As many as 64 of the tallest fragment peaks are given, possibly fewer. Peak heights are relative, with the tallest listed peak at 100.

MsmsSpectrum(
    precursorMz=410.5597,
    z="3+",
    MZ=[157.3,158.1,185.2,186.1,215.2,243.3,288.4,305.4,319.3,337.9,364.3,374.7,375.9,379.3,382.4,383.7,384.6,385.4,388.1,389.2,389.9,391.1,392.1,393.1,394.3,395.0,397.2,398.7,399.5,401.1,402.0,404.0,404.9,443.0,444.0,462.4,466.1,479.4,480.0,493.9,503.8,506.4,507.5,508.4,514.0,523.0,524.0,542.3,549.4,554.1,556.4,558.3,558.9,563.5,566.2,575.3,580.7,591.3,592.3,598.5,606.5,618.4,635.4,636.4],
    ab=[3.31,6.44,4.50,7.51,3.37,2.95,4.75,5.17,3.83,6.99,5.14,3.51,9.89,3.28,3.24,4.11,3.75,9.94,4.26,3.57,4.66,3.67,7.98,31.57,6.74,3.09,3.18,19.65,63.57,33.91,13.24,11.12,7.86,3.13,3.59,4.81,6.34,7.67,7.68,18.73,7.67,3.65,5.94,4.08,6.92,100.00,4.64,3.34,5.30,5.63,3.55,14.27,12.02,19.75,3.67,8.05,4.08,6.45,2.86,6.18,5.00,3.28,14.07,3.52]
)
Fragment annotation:
ion	m/z
b2	186.1
y7-H2O^2	385.4
y10^2	523.0
b6	556.4
y11^2 or y5-NH3	558.3
y5	575.3
Best hit: NASAVIVGSHFK
Chance of being right: 99%
Calculated monoisotopic mass: 1228.6564 Da | Precursor error: +0.7 ppm | Bonds covered: 3 of 11 | Measured neutral mass: 1228.657 Da

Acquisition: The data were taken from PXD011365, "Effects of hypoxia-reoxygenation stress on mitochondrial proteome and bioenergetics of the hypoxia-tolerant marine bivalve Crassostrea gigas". Organism of origin: Magallana gigas. Sample details: material: gill mitochondria; extract: phosphoprotein-enriched mitochondrial proteins. Cleavage enzyme: trypsin. The fragment scans are low resolution (about ±0.5 m/z).